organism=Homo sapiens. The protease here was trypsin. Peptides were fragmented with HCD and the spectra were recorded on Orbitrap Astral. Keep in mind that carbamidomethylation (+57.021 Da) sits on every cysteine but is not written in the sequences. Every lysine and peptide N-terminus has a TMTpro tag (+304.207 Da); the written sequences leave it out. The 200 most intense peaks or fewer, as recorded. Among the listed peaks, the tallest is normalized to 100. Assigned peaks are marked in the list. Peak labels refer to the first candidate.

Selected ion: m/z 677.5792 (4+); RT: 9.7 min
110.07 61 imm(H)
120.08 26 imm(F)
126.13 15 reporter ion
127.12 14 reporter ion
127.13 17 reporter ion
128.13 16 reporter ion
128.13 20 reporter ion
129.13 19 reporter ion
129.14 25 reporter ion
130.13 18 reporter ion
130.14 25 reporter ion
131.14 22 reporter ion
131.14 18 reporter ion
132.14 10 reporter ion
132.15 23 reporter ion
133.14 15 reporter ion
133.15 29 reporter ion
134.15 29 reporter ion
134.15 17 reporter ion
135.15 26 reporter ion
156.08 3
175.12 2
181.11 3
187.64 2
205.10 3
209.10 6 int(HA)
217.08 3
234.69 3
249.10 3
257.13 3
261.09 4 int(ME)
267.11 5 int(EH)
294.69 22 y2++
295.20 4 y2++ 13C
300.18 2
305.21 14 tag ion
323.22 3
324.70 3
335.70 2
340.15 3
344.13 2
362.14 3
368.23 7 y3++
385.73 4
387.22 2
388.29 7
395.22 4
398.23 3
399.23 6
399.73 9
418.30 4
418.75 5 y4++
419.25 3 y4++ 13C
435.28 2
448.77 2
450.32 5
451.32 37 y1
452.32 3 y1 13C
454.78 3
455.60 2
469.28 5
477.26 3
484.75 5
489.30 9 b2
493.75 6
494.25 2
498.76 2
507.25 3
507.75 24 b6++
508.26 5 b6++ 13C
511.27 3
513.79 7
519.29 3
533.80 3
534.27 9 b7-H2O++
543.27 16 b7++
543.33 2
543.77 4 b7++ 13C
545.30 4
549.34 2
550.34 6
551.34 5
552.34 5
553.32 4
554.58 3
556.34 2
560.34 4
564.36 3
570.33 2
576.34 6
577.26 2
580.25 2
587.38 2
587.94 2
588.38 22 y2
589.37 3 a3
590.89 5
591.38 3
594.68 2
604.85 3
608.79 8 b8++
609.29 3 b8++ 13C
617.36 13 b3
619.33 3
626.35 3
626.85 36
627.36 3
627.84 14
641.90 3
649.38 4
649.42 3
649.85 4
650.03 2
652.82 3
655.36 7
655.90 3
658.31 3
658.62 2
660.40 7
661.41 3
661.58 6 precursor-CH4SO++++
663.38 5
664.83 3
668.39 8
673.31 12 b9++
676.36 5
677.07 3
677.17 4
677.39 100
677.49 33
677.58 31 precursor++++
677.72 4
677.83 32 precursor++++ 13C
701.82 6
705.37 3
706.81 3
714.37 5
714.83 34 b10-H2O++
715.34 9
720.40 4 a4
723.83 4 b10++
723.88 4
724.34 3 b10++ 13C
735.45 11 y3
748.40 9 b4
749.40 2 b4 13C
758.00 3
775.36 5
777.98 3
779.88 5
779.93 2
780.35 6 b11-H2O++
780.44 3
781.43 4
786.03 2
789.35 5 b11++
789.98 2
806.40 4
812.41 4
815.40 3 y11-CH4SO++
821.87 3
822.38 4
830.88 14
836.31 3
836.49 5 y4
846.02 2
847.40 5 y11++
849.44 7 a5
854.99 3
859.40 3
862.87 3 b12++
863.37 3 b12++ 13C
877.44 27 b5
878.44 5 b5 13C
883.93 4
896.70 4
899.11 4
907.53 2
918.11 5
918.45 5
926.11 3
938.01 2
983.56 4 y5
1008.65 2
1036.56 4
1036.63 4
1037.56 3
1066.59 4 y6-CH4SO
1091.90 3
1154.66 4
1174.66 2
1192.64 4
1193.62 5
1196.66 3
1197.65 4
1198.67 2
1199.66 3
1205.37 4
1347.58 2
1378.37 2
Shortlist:
  PSQMEHAMETMM[+15.9949]FTFHK (confidence 0.90)
  PSQMEHAMETM[+15.9949]MFTFHK (confidence 0.10)
The site of the modification is ambiguous.
Mods: oxidation on M12
Cleavages seen: 15 of 16
Organism: Homo sapiens
Precursor neutral mass: 2706.288 Da
Order not shown by the fragments: P1-S2